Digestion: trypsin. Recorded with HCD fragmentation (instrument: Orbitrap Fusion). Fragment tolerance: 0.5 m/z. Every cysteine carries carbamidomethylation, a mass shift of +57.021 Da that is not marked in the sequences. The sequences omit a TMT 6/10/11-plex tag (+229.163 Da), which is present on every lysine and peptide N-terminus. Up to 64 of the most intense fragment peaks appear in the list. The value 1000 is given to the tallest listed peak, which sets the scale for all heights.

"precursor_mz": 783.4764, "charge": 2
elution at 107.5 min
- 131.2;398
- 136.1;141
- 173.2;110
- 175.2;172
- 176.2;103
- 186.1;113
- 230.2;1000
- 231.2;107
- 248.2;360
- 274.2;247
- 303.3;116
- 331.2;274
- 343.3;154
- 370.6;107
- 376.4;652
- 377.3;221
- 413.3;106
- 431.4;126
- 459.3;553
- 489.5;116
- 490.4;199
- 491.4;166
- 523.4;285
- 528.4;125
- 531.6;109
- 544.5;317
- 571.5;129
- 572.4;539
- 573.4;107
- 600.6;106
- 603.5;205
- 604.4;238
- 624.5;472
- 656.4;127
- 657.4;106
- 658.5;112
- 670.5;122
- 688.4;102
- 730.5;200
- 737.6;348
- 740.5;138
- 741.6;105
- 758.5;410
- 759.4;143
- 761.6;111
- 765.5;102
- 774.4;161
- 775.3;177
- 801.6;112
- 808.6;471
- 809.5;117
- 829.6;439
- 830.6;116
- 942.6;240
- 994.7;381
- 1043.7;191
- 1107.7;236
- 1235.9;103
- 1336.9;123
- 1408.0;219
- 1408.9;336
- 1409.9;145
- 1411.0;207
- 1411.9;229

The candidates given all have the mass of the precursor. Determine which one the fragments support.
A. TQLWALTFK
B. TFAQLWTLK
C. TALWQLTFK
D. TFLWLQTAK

A, namely TQLWALTFK.

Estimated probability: 99%
Fragment matches:
376.4  y1+
523.4  y2+
624.5  y3+
737.6  y4+
808.6  y5+
994.7  y6+
1107.7  y7+
1235.9  y8+
331.2  b1+
459.3  b2+
572.4  b3+
758.5  b4+
829.6  b5+
942.6  b6+
1043.7  b7+
740.5  b4-H2O+
303.3  a1+
431.4  a2+
544.5  a3+
730.5  a4+
801.6  a5+
774.4  p-H2O++
377.3  y1+ iso1
573.4  b3+ iso1
759.4  b4+ iso1
809.5  y5+ iso1
830.6  b5+ iso1